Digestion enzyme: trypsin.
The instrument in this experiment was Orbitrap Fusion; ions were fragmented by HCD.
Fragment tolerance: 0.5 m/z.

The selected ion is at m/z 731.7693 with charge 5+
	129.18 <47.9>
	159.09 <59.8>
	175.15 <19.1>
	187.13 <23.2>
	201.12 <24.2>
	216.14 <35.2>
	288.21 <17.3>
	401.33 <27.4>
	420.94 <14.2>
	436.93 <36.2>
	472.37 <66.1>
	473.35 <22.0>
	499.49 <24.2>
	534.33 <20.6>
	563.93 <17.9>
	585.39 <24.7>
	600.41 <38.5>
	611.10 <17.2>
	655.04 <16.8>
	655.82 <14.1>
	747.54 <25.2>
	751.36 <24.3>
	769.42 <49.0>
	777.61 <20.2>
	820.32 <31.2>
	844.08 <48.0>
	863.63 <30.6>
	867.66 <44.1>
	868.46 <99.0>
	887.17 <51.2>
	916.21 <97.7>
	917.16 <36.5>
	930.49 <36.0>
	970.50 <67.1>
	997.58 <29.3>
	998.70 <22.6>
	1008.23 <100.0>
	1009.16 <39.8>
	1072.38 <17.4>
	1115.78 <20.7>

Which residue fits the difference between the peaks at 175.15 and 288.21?
The gap is 113.06, which matches leucine or isoleucine (L/I), residue mass 113.08.

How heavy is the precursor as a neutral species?
3653.810 Da, i.e. (m/z − 1.00728) × 5.

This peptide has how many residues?
Number of residues: 33.

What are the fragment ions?
y1 +R 175.15, y2 +L 288.21, y3 +I 401.33, y3(2+) 201.12, y4 +A 472.37, y5 +Q 600.41, y6 +F 747.54, y15(2+) 867.66, y16(2+) +P 916.21, y16(3+) 611.10, y18(2+) +PS 1008.23, y19(2+) +K 1072.38, y20(2+) +S 1115.78, y22(3+) +EV 820.32, y23(3+) +A 844.08, y24(3+) +E 887.17, b2 +SV 187.13, b5 +ERL 585.39, b7 +PS 769.42, b8 +V 868.46, b9 +E 997.58, b9(2+) 499.49, b10(2+) +E 563.93, b27(3+) 970.50, b7-H2O 751.36, b12-H2O(2+) 655.04, a2 159.09, y4 isotope 473.35, b9 isotope 998.70

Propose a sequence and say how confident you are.
SVERLPSVEEAEVSKPSPPASKDEDEDFQAILR
Probability: 0.99